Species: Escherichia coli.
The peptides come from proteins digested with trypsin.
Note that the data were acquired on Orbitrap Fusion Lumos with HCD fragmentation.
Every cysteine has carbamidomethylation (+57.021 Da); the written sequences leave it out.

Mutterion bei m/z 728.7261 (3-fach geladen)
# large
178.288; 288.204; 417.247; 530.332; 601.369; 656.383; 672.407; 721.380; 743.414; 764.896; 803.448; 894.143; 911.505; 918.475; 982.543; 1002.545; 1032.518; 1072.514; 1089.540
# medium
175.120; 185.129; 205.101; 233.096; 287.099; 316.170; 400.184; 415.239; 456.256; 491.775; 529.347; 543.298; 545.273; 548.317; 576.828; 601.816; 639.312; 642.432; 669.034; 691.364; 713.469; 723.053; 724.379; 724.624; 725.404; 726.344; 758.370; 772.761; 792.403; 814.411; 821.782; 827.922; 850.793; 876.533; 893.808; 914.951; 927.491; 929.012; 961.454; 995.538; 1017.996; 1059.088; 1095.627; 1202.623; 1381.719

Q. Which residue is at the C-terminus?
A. It is arginine (R).

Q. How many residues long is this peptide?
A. 21 residues long.

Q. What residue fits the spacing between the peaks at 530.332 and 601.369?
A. Observed 71.037, residue mass 71.037, matched to alanine (A).

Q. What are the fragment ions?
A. y1 175.120, b2 185.129, internal GND 287.099, y2 288.204, b3 316.170, internal LGND 400.184, b4 415.239, y3 417.247, y4 530.332, b5 543.298, y10²⁺ 545.273, y5 601.369, y11²⁺ 601.816, b6 656.383, y6 672.407, y14²⁺ 721.380, parent-NH3³⁺ 723.053, b7-H2O 725.404, b7 743.414, y15²⁺ 764.896, y7 803.448, b9 911.505, y8 918.475, b10 982.543, y9 1032.518, y10-NH3 1072.514, y10 1089.540, b11 1095.627, y11 1202.623, b14 1381.719

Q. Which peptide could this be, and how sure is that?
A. {"IAMVQLSPAALGNDMAAIELR": "99%"}

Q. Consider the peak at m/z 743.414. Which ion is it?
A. Assignment for m/z 743.414: b7, i.e. the first 7 residues (IAMVQLS), charge 1+.